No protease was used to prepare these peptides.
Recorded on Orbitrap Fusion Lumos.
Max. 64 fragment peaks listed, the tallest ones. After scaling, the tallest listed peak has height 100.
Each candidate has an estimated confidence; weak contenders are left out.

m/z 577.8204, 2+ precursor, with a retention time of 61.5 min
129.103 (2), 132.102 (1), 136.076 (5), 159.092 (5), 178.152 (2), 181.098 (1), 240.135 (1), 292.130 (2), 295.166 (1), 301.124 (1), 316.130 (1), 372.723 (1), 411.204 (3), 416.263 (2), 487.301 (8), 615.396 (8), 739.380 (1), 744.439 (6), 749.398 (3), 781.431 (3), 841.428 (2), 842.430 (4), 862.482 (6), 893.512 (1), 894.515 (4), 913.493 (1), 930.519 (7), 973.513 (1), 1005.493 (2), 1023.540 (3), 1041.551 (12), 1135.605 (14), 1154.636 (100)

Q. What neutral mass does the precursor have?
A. 1153.626 Da [(m/z − 1.00728) × 2].

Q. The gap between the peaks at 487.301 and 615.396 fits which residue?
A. The residue mass of lysine (K) is 128.095, which matches the gap of 128.095.

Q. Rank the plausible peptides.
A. {"(pyro)-QLWEKAQRL": 0.99}

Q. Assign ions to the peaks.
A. precursor at 1154.64; y(4) at 487.30; y(5) at 615.40; y(7) at 930.52; y(6) at 744.44; W immonium at 159.09; b(3) at 411.20; b(8) at 1023.54; y(3) at 416.26; b(6) at 739.38; y(1) at 132.10; y(7)-NH3 at 913.49; y(6)²⁺ at 372.72

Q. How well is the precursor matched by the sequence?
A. Compared with the calculated m/z (577.8195), the error amounts to +1.6 ppm.

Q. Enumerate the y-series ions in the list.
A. y1, y3, y4, y5, y6 and y7.

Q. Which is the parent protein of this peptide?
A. Alpha-2-macroglobulin receptor-associated protein (LRPAP1, P30533), residues 61 to 69.

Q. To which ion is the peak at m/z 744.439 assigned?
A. At m/z 744.439: y(6), corresponding to the last 6 residues (EKAQRL), charge 1+.